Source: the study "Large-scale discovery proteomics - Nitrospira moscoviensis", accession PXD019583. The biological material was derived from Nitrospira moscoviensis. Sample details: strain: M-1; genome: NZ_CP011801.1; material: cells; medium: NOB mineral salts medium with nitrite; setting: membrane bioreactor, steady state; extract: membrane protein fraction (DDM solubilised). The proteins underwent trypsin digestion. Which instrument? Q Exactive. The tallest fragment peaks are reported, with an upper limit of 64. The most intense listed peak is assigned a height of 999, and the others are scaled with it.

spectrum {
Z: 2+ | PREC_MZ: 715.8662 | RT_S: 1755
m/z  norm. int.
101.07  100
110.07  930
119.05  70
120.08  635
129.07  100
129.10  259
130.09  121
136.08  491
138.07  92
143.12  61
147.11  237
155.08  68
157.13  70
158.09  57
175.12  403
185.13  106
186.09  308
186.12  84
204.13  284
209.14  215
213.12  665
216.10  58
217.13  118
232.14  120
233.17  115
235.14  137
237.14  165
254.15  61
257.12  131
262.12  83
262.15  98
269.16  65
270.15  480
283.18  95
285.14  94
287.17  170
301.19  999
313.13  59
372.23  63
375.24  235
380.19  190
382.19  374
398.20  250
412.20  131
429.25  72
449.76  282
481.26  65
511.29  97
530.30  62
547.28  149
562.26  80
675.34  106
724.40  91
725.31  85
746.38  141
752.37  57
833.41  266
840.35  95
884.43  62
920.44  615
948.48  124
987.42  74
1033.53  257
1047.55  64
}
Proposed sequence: [Formyl]-LAGQLSSAQGDLSR (85%)
Modifications: formylation on the N-terminus; Calculated monoisotopic mass: 1429.7161 Da; Bond coverage: 11 of 13; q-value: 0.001; Source protein: Putative Outer membrane protein, OmpA/MotB family (NITMOv2_0198, A0A0K2G6R5); Position in protein: 109-122; Protein's organism: Nitrospira moscoviensis; Measured neutral mass: 1429.718 Da; Order taken from the database: L1-A2, G10-D11
Fragment matches: 175.12 (y(1)), 262.15 (y(2)), 375.24 (y(3)), 547.28 (y(5)), 675.34 (y(6)), 746.38 (y(7)), 833.41 (y(8)), 920.44 (y(9)), 1033.53 (y(10)), 213.12 (b(2)), 270.15 (b(3)), 398.20 (b(4)), 511.29 (b(5)), 158.09 (y(1)-NH3), 380.19 (b(4)-H2O), 185.13 (a(2)), 257.12 (int(AGQ)), 101.07 (imm(Q))